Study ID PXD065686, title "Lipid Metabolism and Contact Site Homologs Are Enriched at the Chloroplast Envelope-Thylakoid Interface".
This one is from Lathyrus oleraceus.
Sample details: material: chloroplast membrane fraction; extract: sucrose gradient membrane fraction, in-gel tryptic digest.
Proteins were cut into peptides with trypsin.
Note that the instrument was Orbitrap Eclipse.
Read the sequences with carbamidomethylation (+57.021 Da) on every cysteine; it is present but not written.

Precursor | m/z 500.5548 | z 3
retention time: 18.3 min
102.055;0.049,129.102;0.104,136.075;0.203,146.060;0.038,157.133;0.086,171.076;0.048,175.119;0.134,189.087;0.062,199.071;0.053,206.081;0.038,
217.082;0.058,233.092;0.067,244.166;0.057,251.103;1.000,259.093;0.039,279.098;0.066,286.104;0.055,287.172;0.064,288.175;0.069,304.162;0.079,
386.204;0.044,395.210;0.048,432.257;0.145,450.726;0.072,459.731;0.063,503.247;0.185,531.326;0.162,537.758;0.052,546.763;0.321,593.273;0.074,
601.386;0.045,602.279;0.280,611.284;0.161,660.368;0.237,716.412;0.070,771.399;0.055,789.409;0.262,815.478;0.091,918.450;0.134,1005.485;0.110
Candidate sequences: {"DYESSEEEVKER": "99%"}
Molecular formula: C61H94N16O28
Monoisotopic mass: 1498.6423 Da
Error: +0.1 ppm
Share of listed intensity explained: 82%
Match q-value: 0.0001
Protein: Uncharacterized protein (KIW84_073633, A0A9D4VP79)
Residues: 294-305
Interpreted peaks:
102.055;0.049 [imm E],129.102;0.104 [unassigned],136.075;0.203 [imm Y],146.060;0.038 [unassigned],157.133;0.086 [unassigned],171.076;0.048 [unassigned],175.119;0.134 [y1],189.087;0.062 [int(ES-CO)],199.071;0.053 [int(ES-H2O)],206.081;0.038 [unassigned],
217.082;0.058 [int(ES)],233.092;0.067 [unassigned],244.166;0.057 [unassigned],251.103;1.000 [a2],259.093;0.039 [int(EE)],279.098;0.066 [b2],286.104;0.055 [unassigned],287.172;0.064 [unassigned],288.175;0.069 [unassigned],304.162;0.079 [y2],
386.204;0.044 [y6-H2O++],395.210;0.048 [y6++],432.257;0.145 [y3],450.726;0.072 [y7-H2O++],459.731;0.063 [y7++],503.247;0.185 [y8++],531.326;0.162 [y4],537.758;0.052 [y9-H2O++],546.763;0.321 [y9++],593.273;0.074 [unassigned],
601.386;0.045 [unassigned],602.279;0.280 [y10-H2O++],611.284;0.161 [y10++],660.368;0.237 [y5],716.412;0.070 [unassigned],771.399;0.055 [y6-H2O],789.409;0.262 [y6],815.478;0.091 [unassigned],918.450;0.134 [y7],1005.485;0.110 [y8]